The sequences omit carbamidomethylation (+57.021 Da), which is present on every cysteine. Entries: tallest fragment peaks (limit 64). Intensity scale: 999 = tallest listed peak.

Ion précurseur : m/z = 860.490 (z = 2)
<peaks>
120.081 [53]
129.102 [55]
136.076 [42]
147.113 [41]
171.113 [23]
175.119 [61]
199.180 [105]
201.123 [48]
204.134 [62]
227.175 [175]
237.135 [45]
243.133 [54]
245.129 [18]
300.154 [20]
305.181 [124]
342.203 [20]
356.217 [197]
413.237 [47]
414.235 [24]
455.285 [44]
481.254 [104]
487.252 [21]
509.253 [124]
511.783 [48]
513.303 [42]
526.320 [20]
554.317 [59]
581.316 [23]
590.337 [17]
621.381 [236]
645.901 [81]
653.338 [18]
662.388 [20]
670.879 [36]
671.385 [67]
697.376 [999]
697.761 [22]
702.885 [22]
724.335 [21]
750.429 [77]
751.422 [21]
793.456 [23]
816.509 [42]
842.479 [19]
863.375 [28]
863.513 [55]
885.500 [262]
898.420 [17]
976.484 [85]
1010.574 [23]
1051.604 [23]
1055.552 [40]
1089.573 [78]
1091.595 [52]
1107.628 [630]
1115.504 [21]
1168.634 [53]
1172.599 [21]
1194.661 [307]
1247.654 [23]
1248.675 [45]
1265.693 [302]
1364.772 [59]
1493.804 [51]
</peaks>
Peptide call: LLQ[Deamidated]VASPFLEPHLVR [high]
Formula: C81H130N20O21; Theoretical neutral mass: 1718.9719 Da; Explained intensity: 48%; Cleavages seen: 10 of 14; Order not fixed by the main ion series: P11-V14
Fragment matches:
- y9, 1107.628
- y10, 1194.661
- y11, 1265.693
- y5, 621.381
- b3, 356.217
- b2, 227.175
- a2, 199.180
- y6, 750.429
- y1, 175.119
- y12, 1364.772
- y9++, 554.317
- y7, 863.513
- internal LQ[Deamidated], 243.133
- imm. F, 120.081
- y13, 1493.804
- internal LQ[Deamidated]VA, 413.237
- y11-NH3, 1248.675
- b4, 455.285
- internal VA, 171.113
- y8, 1010.574
- internal PFLE, 487.252
- internal Q[Deamidated]VA, 300.154
- b5, 526.320
- internal LQ[Deamidated]V, 342.203
- internal PF, 245.129

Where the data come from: Organism: Homo sapiens. The sample: run type: fraction series; strain: HEK293; material: cells; fraction: 15. Proteins were cut into peptides with trypsin. Fragmentation = HCD.